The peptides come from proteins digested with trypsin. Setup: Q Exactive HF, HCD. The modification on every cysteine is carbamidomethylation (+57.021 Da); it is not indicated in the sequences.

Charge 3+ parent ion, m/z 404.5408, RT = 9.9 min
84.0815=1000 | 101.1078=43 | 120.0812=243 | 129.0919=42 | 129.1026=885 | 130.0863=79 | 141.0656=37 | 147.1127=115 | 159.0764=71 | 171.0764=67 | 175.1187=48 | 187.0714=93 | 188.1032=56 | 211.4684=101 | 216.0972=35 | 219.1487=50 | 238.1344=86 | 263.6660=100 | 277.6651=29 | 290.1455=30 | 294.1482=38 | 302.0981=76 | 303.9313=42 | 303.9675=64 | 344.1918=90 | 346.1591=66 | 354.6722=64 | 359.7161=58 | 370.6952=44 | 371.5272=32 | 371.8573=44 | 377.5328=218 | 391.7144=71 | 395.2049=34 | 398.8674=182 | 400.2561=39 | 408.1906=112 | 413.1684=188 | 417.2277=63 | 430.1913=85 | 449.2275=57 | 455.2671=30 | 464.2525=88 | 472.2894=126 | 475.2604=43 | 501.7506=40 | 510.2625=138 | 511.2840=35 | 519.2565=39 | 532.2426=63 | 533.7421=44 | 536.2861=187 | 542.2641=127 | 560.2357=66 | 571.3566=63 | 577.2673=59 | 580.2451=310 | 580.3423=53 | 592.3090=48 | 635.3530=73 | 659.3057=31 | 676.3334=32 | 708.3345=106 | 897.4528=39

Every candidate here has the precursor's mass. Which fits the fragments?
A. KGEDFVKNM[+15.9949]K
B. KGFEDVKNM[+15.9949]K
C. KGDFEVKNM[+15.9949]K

KGEDFVKNM[+15.9949]K, choice A.

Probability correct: 0.99
What each peak is:
84.0815 imm. K-NH3
129.1026 y1-H2O
120.0812 imm. F
413.1684 b4-NH3
536.2861 y4
398.8674 precursor-NH3(3+)
510.2625 y9-CH4SO(2+)
542.2641 y9(2+)
472.2894 y4-CH4SO
147.1127 y1
408.1906 y3
344.1918 y3-CH4SO
430.1913 b4
130.0863 y1-NH3
302.0981 internal GED
635.3530 y5
391.7144 y6(2+)
560.2357 b5-NH3
571.3566 y5-CH4SO
417.2277 y7-CH4SO(2+)
577.2673 b5
359.7161 y6-CH4SO(2+)
449.2275 y7(2+)
533.7421 y9-NH3(2+)
101.1078 a1
897.4528 y7
519.2565 y4-NH3
294.1482 y2
676.3334 b6
659.3057 b6-NH3